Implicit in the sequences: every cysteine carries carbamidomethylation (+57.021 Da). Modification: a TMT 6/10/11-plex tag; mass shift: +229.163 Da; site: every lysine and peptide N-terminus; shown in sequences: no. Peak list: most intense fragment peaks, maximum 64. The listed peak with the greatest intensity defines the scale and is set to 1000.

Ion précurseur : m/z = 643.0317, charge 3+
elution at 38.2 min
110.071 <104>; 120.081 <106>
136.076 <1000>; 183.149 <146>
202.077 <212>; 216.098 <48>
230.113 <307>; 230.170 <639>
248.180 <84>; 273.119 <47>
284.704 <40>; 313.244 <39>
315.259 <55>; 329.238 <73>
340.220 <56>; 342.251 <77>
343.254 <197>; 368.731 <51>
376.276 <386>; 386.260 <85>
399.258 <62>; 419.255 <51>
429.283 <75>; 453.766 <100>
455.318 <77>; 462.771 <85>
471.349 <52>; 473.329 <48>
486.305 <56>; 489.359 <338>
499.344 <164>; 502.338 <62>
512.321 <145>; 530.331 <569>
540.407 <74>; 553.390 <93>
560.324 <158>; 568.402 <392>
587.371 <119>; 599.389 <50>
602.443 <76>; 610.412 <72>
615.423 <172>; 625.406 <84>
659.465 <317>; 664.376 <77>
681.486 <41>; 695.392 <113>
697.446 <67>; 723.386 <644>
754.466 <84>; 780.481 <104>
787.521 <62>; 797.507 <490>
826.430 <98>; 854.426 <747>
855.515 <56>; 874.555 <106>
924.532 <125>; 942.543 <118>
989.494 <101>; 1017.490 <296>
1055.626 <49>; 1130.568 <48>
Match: VSGSYMYLPIKPN - near certain, 99%
Mods: only the fixed ones
Chemical formula: C84[13C]8H145N17[15N]2O23S
Calculated monoisotopic mass: 1926.0691 Da
Precursor mass error: +2.2 ppm
Matched intensity: 51%
Cleavages seen: 8 of 12
Peptide ends: one end was not made by the enzyme
Order not fixed by the main ion series: S2-S4, P9-I10, P12-N13
Fragment matches:
136.076 imm(Y)
230.113 y2
230.170 intact tag
329.238 b1
399.258 y5++
560.324 b4
568.402 int(PIK)
587.371 y3
681.486 int(LPIK)
695.392 a5
723.386 b5
780.481 y5-NH3
797.507 y5
826.430 a6
854.426 b6
989.494 a7
1017.490 b7
1130.568 b8

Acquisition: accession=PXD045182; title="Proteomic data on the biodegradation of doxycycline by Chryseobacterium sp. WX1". Origin (species): Chryseobacterium sp. P567. The sample: strain: WX1; material: cells; time: 24 h; medium: doxycycline degradation medium. Enzymatic digestion was performed using trypsin. Which instrument and fragmentation? Orbitrap Exploris 480 and HCD.